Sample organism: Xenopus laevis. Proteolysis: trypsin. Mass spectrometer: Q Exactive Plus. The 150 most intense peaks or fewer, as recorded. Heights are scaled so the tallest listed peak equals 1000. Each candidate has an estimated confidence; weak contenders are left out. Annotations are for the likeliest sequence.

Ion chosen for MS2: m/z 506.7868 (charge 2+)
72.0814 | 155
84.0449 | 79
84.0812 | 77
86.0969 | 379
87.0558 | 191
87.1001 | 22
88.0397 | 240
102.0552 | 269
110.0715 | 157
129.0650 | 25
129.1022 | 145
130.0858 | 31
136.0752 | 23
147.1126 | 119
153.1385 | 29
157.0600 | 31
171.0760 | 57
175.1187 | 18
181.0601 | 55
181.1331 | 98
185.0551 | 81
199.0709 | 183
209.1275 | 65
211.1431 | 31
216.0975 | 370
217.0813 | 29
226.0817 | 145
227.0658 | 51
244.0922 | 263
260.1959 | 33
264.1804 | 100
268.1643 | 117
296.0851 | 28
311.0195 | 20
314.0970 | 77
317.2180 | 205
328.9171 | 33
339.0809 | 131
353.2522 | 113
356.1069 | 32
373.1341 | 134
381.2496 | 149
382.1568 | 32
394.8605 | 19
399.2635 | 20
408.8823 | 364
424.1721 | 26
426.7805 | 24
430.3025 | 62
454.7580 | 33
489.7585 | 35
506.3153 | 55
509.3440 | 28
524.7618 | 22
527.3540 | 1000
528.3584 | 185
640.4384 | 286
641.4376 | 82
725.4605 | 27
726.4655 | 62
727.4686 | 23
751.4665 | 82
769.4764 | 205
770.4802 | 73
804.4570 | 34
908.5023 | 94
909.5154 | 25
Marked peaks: immonium E-H2O 84.04 | immonium K-NH3 84.08 | immonium L/I 86.10 | a1+ 87.06 | immonium L/I M+1 87.10 | immonium E 102.06 | y1-H2O+ 129.10 | y1-NH3+ 130.09 | y1+ 147.11 | internal IP 211.14 | a2+ 216.10 | b2-H2O+ 226.08 | b2-NH3+ 227.07 | b2+ 244.09 | y2+ 260.20 | y5++ 264.18 | internal PLG 268.16 | y3+ 317.22 | b3-NH3+ 356.11 | b3+ 373.13 | internal IPLG 381.25 | y4+ 430.30 | y5+ 527.35 | y5+ M+1 528.36 | y6+ 640.44 | y6+ M+1 641.44 | y7-H2O+ 751.47 | y7+ 769.48 | y7+ M+1 770.48
Rank 1: NEEIPLGLK (confidence 0.99)
PTMs: none | Error: -1.0 ppm | Cleavages seen: 7 of 8 | Order not shown by the fragments: N1-E2